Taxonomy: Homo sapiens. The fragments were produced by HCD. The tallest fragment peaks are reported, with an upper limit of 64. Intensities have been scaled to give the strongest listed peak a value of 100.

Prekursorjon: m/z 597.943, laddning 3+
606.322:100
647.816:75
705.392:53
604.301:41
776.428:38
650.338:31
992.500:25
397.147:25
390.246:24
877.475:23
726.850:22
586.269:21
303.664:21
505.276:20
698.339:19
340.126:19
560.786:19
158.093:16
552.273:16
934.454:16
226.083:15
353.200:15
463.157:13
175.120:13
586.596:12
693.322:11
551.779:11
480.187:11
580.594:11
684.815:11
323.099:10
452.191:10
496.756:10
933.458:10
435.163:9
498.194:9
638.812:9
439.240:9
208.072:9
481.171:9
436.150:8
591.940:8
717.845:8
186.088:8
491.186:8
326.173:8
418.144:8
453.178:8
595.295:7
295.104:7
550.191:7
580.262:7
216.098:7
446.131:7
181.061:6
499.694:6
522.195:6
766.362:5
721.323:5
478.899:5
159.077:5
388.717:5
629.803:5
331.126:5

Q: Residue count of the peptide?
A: A total of 17 residues.

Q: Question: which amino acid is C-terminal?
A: Arginine (R).

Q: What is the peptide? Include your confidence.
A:
#1 [Gln->pyro-Glu]-QNNGTSSQDTAVTDSKR | near certain

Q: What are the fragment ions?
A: 606.322 [y5], 647.816 [y12²⁺], 705.392 [y6], 604.301 [y11²⁺], 776.428 [y7], 992.500 [y9], 397.147 [b4], 390.246 [y3], 877.475 [y8], 726.850 [y14²⁺], 303.664 [y5²⁺], 505.276 [y4], 698.339 [y13²⁺], 340.126 [b3], 560.786 [y10²⁺], 158.093 [y1-NH3], 552.273 [y10-NH3²⁺], 226.083 [b2], 353.200 [y6²⁺], 175.120 [y1], 551.779 [y10-H2O²⁺], 480.187 [b5-H2O], 323.099 [b3-NH3], 496.756 [y9²⁺], 498.194 [b5], 638.812 [y12-H2O²⁺], 439.240 [y8²⁺], 208.072 [b2-H2O], 481.171 [b5-NH3], 591.940 [prec-H2O³⁺], 717.845 [y14-H2O²⁺], 595.295 [y11-H2O²⁺], 216.098 [internal SQ], 159.077 [internal GT], 388.717 [y7²⁺], 331.126 [internal SQD]

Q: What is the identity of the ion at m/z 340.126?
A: m/z: 340.126 | Ion: b3 | Description: the first 3 residues (QNN), charge 1+

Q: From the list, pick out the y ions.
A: y1, y3, y4, y5, y6, y7, y8, y9, y10, y11, y12, y13 and y14.